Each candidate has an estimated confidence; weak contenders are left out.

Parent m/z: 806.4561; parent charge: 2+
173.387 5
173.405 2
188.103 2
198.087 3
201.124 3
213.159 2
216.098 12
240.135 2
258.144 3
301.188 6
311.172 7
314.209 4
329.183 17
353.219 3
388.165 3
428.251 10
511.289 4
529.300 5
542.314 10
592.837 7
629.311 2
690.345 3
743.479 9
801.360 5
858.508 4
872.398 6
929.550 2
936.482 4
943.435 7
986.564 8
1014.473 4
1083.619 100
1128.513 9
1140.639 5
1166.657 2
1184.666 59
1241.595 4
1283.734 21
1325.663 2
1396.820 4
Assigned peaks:
a2	188.10
b2-18	198.09
int(VT)	201.12
int(LV)	213.16
b2	216.10
a3	301.19
b3-18	311.17
int(TLV)	314.21
b3	329.18
b4	428.25
b5-18	511.29
b5	529.30
y11^2	542.31
y12^2	592.84
y7	743.48
y8	858.51
y9	929.55
y10	986.56
y11	1083.62
y12-18	1166.66
y12	1184.67
y13	1283.73
y14	1396.82
Candidate: NTLVTPGADASLLAIR
Conf.: 99%
Modifications: none
Chemical formula: C70H122N20O23
Theoretical neutral mass: 1610.8992 Da
Precursor error: -0.9 ppm
Bond coverage: 8 of 15

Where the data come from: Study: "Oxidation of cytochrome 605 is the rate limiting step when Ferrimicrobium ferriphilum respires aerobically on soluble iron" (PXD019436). The sample was obtained from Ferrimicrobium acidiphilum DSM 19497. Sample details: run type: fraction series; strain: DSM 19497; material: cells; fraction: basic reverse phase fraction 11. Cleaved with trypsin. Instrument = Orbitrap Fusion; fragmentation = HCD.